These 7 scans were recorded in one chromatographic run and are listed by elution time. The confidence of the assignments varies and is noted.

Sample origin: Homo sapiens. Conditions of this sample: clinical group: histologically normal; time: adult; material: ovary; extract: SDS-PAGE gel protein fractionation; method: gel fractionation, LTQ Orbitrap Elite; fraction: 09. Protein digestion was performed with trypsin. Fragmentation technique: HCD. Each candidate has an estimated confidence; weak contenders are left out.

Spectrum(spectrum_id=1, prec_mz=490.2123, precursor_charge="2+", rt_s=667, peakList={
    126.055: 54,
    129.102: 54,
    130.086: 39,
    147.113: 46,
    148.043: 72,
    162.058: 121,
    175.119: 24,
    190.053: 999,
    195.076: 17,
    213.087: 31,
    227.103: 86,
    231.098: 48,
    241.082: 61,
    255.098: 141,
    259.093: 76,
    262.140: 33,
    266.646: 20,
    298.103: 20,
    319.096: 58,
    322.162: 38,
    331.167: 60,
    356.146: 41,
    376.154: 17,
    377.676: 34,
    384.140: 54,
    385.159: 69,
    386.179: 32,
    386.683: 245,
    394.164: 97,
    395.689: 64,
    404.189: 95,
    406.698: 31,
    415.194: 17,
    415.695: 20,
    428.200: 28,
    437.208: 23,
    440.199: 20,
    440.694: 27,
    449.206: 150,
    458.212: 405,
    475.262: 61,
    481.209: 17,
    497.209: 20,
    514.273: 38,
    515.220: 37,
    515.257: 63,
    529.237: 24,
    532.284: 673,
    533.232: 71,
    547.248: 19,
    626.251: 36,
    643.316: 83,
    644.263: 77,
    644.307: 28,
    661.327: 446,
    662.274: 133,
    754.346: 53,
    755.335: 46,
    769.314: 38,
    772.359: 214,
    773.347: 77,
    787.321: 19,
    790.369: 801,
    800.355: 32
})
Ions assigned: 147.113 -> y1, 262.140 -> y2, 475.262 -> y4, 532.284 -> y5, 266.646 -> y5^2, 661.327 -> y6, 331.167 -> y6^2, 790.369 -> y7, 395.689 -> y7^2, 190.053 -> b1, 319.096 -> b2, 129.102 -> y1-H2O, 130.086 -> y1-NH3, 514.273 -> y5-H2O, 515.257 -> y5-NH3, 643.316 -> y6-H2O, 322.162 -> y6-H2O^2, 772.359 -> y7-H2O, 773.347 -> y7-NH3, 386.683 -> y7-H2O^2, 255.098 -> b2-CH4SO, 384.140 -> b3-CH4SO, 769.314 -> b7-CH4SO, 162.058 -> a1, 458.212 -> prec-CH4SO^2, 481.209 -> prec-H2O^2, 231.098 -> int. EE-CO, 241.082 -> int. EE-H2O, 259.093 -> int. EE, 386.179 -> int. GGRD
Sequences that fit:
#1 (ac)-M(ox)EEGGRDK [99%]

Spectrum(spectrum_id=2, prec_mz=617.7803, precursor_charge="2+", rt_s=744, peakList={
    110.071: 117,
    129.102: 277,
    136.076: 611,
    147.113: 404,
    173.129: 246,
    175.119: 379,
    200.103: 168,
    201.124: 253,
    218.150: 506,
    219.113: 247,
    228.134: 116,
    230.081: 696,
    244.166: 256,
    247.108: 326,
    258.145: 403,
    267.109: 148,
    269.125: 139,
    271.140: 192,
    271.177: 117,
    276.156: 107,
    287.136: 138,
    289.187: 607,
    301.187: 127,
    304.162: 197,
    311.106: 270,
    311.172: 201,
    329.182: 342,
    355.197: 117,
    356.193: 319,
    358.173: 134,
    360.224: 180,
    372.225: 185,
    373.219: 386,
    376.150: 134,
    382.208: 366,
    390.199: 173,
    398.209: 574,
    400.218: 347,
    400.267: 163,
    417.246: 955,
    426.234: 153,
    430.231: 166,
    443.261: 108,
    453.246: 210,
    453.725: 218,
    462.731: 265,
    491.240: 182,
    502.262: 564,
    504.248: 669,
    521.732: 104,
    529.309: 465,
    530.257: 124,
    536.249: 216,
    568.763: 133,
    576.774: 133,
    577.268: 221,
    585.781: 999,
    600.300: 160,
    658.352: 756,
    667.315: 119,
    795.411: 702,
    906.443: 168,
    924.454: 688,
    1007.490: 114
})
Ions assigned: 147.113 -> y1, 244.166 -> y2, 400.267 -> y3, 529.309 -> y4, 658.352 -> y5, 795.411 -> y6, 398.209 -> y6^2, 924.454 -> y7, 462.731 -> y7^2, 536.249 -> y8^2, 311.106 -> b2, 129.102 -> y1-H2O, 906.443 -> y7-H2O, 453.725 -> y7-H2O^2, 1007.490 -> y8-CH4SO, 504.248 -> y8-CH4SO^2, 247.108 -> b2-CH4SO, 376.150 -> b3-CH4SO, 585.781 -> prec-CH4SO^2, 110.071 -> Imm-H, 136.076 -> Imm-Y
Sequences that fit:
#1 YM(ox)EHEERPK [99%]

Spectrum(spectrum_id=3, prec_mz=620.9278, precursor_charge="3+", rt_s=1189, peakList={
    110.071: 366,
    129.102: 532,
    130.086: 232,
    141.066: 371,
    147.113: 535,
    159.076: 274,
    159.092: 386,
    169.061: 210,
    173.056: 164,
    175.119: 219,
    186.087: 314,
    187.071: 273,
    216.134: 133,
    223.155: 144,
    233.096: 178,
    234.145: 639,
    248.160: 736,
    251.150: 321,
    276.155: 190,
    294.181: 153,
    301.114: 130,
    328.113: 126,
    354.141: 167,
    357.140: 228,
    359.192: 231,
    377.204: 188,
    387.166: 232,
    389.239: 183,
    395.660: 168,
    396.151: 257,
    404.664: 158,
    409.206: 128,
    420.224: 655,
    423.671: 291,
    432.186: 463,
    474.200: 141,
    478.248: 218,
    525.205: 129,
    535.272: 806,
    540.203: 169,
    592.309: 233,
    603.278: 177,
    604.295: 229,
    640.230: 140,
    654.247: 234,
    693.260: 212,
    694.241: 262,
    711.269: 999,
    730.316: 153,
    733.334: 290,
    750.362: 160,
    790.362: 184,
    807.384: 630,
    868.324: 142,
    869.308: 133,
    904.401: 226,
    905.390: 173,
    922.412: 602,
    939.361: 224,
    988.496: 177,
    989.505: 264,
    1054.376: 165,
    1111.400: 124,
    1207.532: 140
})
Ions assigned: 147.113 -> y1, 248.160 -> y2, 377.204 -> y3, 478.248 -> y4, 535.272 -> y5, 750.362 -> y7, 807.384 -> y8, 922.412 -> y9, 1207.532 -> y12, 730.316 -> y14^2, 186.087 -> b2, 654.247 -> b6, 711.269 -> b7, 404.664 -> b8^2, 939.361 -> b9, 129.102 -> y1-H2O, 130.086 -> y1-NH3, 359.192 -> y3-H2O, 604.295 -> y6-H2O, 733.334 -> y7-NH3, 790.362 -> y8-NH3, 904.401 -> y9-H2O, 905.390 -> y9-NH3, 169.061 -> b2-NH3, 693.260 -> b7-H2O, 694.241 -> b7-NH3, 395.660 -> b8-H2O^2, 396.151 -> b8-NH3^2, 141.066 -> int. GT-H2O, 159.076 -> int. GT, 173.056 -> int. N(deam)G, 301.114 -> int. DGQ, 354.141 -> int. SEH, 110.071 -> Imm-H
Sequences that fit:
#1 ANSEHN(deam)GPMDGQSGTETK [80%]
#2 AN(deam)SEHNGPMDGQSGTETK [15%]
The doubt is over which residue is modified.

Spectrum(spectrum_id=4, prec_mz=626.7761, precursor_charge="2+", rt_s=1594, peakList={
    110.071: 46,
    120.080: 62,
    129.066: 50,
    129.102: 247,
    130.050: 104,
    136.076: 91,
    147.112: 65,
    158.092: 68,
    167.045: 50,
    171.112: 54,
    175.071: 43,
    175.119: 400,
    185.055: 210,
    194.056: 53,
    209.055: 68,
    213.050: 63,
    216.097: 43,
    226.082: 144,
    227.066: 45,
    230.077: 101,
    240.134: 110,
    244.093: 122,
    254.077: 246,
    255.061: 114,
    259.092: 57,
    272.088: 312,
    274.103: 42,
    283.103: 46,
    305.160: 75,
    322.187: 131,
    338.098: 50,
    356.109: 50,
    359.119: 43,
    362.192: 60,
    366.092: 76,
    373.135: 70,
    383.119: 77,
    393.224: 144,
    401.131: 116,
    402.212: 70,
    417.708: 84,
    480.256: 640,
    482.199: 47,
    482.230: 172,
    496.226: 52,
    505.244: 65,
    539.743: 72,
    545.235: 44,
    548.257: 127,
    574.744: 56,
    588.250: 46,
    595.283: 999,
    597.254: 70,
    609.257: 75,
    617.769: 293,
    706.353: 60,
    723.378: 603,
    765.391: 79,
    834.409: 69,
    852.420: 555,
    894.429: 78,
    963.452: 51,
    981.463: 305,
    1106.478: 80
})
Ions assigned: 175.119 -> y1, 322.187 -> y2, 393.224 -> y3, 480.256 -> y4, 595.283 -> y5, 723.378 -> y6, 362.192 -> y6^2, 852.420 -> y7, 981.463 -> y8, 548.257 -> y9^2, 272.088 -> b2, 401.131 -> b3, 158.092 -> y1-NH3, 305.160 -> y2-NH3, 706.353 -> y6-NH3, 834.409 -> y7-H2O, 417.708 -> y7-H2O^2, 963.452 -> y8-H2O, 482.230 -> y8-H2O^2, 539.743 -> y9-NH3^2, 254.077 -> b2-H2O, 255.061 -> b2-NH3, 383.119 -> b3-H2O, 130.050 -> a1, 244.093 -> a2, 373.135 -> a3, 617.769 -> prec-H2O^2, 259.092 -> int. EE, 274.103 -> int. DSA, 120.080 -> Imm-F
Sequences that fit:
#1 (ac)-DNEEKDSAFR [99%]

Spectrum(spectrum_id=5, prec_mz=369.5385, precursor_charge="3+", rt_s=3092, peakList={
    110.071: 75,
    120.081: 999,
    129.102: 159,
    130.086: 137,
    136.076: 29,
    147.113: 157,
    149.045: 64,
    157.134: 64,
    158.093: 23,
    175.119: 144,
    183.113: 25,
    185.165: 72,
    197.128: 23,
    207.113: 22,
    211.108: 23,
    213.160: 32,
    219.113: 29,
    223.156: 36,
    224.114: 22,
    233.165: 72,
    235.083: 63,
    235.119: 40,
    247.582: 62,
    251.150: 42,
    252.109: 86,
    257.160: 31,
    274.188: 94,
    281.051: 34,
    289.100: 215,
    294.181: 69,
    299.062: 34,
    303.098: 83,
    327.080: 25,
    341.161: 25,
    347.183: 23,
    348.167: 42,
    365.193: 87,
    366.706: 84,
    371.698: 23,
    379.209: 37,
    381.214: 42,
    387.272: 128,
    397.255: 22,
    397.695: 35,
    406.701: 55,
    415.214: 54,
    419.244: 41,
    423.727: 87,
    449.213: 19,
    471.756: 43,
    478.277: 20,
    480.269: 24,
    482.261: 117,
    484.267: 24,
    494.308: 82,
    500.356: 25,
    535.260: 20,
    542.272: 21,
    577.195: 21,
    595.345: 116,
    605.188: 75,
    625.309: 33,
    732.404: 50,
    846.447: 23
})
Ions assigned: 147.113 -> y1, 294.181 -> y2, 381.214 -> y3, 482.261 -> y4, 595.345 -> y5, 732.404 -> y6, 366.706 -> y6^2, 846.447 -> y7, 423.727 -> y7^2, 480.269 -> y8^2, 129.102 -> y1-H2O, 130.086 -> y1-NH3, 415.214 -> y7-NH3^2, 471.756 -> y8-NH3^2, 233.165 -> a2, 223.156 -> int. HL-CO, 224.114 -> int. NH-CO, 251.150 -> int. HL, 252.109 -> int. NH, 365.193 -> int. LNH, 478.277 -> int. LNHL, 110.071 -> Imm-H, 120.081 -> Imm-F
Sequences that fit:
#1 FLNHLTSFK [99%]

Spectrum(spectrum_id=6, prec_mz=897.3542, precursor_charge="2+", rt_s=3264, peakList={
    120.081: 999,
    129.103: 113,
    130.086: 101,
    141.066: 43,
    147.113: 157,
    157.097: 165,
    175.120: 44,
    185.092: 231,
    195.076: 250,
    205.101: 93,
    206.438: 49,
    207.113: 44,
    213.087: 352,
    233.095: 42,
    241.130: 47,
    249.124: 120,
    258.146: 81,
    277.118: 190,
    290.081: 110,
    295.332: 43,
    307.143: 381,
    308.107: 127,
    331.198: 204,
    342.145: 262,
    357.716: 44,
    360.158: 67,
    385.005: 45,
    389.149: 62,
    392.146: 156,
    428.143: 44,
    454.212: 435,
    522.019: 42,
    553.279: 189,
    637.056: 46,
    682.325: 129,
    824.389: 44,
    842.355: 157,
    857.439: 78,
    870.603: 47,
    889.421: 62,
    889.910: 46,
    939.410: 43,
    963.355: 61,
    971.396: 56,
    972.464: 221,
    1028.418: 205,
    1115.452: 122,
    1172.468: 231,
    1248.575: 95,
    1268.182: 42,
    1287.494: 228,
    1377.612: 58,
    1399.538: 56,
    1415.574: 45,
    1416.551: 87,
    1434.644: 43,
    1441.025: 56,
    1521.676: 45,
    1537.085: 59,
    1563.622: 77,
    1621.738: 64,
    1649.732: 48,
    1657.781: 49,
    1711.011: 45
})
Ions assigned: 147.113 -> y1, 307.143 -> y2, 454.212 -> y3, 553.279 -> y4, 682.325 -> y5, 842.355 -> y6, 971.396 -> y7, 1028.418 -> y8, 1115.452 -> y9, 1172.468 -> y10, 1287.494 -> y11, 1416.551 -> y12, 1563.622 -> y13, 129.103 -> y1-H2O, 130.086 -> y1-NH3, 213.087 -> b2-H2O, 360.158 -> b3-H2O, 249.124 -> int. FE-CO, 277.118 -> int. FE, 290.081 -> int. EC(cam), 308.107 -> int. FC(cam), 389.149 -> int. C(cam)EV, 392.146 -> int. FED, 120.081 -> Imm-F
Sequences that fit:
#1 (ac)-TSFEDGSGEC(cam)EVFC(cam)K [99%]

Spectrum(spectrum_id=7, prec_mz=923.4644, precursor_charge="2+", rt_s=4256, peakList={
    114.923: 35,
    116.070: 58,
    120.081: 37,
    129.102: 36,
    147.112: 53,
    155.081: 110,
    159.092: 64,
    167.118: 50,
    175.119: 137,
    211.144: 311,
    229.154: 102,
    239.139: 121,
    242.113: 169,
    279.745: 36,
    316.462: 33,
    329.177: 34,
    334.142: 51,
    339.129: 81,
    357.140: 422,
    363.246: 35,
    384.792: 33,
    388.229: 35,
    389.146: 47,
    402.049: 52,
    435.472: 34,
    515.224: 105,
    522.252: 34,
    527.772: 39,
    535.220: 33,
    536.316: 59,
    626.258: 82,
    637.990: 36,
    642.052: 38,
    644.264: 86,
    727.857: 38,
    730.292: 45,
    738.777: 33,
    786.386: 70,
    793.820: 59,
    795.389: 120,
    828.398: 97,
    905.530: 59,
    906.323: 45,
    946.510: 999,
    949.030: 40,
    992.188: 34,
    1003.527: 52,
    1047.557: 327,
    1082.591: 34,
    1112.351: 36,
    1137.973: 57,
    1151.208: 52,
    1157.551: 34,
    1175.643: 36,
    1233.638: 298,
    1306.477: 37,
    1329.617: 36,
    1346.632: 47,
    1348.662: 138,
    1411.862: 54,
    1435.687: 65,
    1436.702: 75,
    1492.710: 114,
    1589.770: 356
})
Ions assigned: 175.119 -> y1, 536.316 -> y4, 946.510 -> y8, 1047.557 -> y9, 1233.638 -> y10, 1348.662 -> y11, 1435.687 -> y12, 1492.710 -> y13, 1589.770 -> y14, 795.389 -> y14^2, 786.386 -> y14-H2O^2, 239.139 -> b2-H2O, 116.070 -> a1, 229.154 -> a2, 155.081 -> int. PG, 211.144 -> int. LP, 242.113 -> int. PGS, 357.140 -> int. PGSD, 389.146 -> int. SDW, 644.264 -> int. PGSDWT, 120.081 -> Imm-F, 159.092 -> Imm-W, 1436.702 -> y12 iso1
Sequences that fit:
#1 (ac)-TLPGSDWTPNAQFITR [99%]